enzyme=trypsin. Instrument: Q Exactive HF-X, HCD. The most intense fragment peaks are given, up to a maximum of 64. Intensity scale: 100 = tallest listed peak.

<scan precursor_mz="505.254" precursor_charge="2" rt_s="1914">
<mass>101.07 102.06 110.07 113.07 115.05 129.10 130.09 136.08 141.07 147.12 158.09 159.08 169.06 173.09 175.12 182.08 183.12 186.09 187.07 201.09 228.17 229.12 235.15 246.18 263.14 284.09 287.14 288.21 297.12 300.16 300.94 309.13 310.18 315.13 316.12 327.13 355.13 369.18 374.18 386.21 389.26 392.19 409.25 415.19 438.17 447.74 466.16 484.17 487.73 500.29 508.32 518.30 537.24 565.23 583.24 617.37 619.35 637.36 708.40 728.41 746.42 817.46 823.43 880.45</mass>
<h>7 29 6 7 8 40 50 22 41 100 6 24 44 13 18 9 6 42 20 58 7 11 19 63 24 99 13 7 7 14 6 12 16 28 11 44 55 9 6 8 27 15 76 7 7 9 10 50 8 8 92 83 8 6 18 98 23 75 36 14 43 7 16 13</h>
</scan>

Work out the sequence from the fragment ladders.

The precursor at m/z 505.254 with charge 2+ has a neutral mass of 1008.493 Da.

The y ladder begins at 19.018 (water plus a proton) and is read from the C-terminus:
y1 147.12: +128.10 = K
y2 246.18: +99.06 = V
y3 409.25: +163.07 = Y
y4 508.32: +99.07 = V
y5 637.36: +129.04 = E
y6 708.40: +71.04 = A
y7 823.43: +115.03 = D
y8 880.45: +57.02 = G
Remaining mass between the last y ion and MH+: 129.05 = E

The match is the peptide EGDAEVYVK. Its calculated mass is 1008.476 Da.

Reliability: 0.99
Peak annotations: 147.12 -> y1; 246.18 -> y2; 409.25 -> y3; 508.32 -> y4; 637.36 -> y5; 708.40 -> y6; 823.43 -> y7; 880.45 -> y8; 187.07 -> b2; 129.10 -> y1-H2O; 130.09 -> y1-NH3; 228.17 -> y2-H2O; 619.35 -> y5-H2O; 310.18 -> y5-H2O^2; 169.06 -> b2-H2O; 284.09 -> b3-H2O; 355.13 -> b4-H2O; 484.17 -> b5-H2O; 583.24 -> b6-H2O; 102.06 -> a1; 159.08 -> a2; 173.09 -> internal AE-CO; 201.09 -> internal AE; 229.12 -> internal EV; 235.15 -> internal VY-CO; 263.14 -> internal VY; 300.16 -> internal AEV; 316.12 -> internal DAE; 392.19 -> internal EVY; 415.19 -> internal DAEV; 136.08 -> imm(Y)